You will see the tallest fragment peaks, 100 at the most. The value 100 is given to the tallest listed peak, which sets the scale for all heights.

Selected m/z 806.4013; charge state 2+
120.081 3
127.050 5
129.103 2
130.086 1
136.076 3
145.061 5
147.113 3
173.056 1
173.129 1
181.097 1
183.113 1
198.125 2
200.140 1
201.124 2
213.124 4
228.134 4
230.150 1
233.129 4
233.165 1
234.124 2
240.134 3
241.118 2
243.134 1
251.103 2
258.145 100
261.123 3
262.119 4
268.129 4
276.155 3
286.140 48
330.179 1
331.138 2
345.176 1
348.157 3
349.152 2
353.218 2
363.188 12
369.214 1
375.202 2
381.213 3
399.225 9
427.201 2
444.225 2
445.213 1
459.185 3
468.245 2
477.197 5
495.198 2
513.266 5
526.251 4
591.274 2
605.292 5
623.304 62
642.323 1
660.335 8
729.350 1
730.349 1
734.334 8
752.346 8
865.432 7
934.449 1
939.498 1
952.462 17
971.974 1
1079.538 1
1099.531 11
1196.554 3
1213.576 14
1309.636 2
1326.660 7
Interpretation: (cam)-DLLNFSLEPYSEK
ID confidence: very likely, 85%
Close rivals: something else (long shot, 15%)
Molecular formula: C73H110N16O25; Monoisotopic mass: 1610.7828 Da; Intensity explained: 90%; Protein: Protein-glutamine gamma-glutamyltransferase 2 (TGM2, A0A0B8RZZ6); Protein positions: 528-540; Organism: Sus scrofa; Measured neutral mass: 1610.788 Da
Assignments: 147.11 [y1] | 276.16 [y2] | 363.19 [y3] | 526.25 [y4] | 623.30 [y5] | 752.35 [y6] | 865.43 [y7] | 952.46 [y8] | 1099.53 [y9] | 1213.58 [y10] | 1326.66 [y11] | 173.06 [b1] | 286.14 [b2] | 399.23 [b3] | 513.27 [b4] | 660.34 [b5] | 129.10 [y1-H2O] | 130.09 [y1-NH3] | 345.18 [y3-H2O] | 605.29 [y5-H2O] | 734.33 [y6-H2O] | 934.45 [y8-H2O] | 1196.55 [y10-NH3] | 1309.64 [y11-NH3] | 268.13 [b2-H2O] | 381.21 [b3-H2O] | 642.32 [b5-H2O] | 729.35 [b6-H2O] | 145.06 [a1] | 258.15 [a2] | 173.13 [SL-CO internal] | 183.11 [SL-H2O internal] | 200.14 [LN-CO internal] | 201.12 [SL internal] | 228.13 [LN internal] | 233.13 [PY-CO internal] | 234.12 [NF-CO internal] | 243.13 [LE internal] | 251.10 [YS internal] | 261.12 [PY internal] | 262.12 [NF internal] | 331.14 [NFS-H2O internal] | 348.16 [PYS internal] | 349.15 [NFS internal] | 375.20 [LNF internal] | 477.20 [EPYS internal] | 120.08 [imm F] | 136.08 [imm Y]

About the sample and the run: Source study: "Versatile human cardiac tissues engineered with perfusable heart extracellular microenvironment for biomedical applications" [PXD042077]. Organism: Sus scrofa domesticus. Decellularized porcine heart extracellular matrix (HEM) hydrogel, used as a scaffold for engineered human cardiac tissues, was profiled by bottom-up proteomics. The design tests reproducibility across production batches from one donor (A#1–A#3) and across different donor hearts (A, B, C). Recorded for this sample: material: decellularized heart extracellular matrix hydrogel. Proteolytic enzyme: trypsin. Spectra were acquired by HCD fragmentation; the instrument was Q Exactive HF.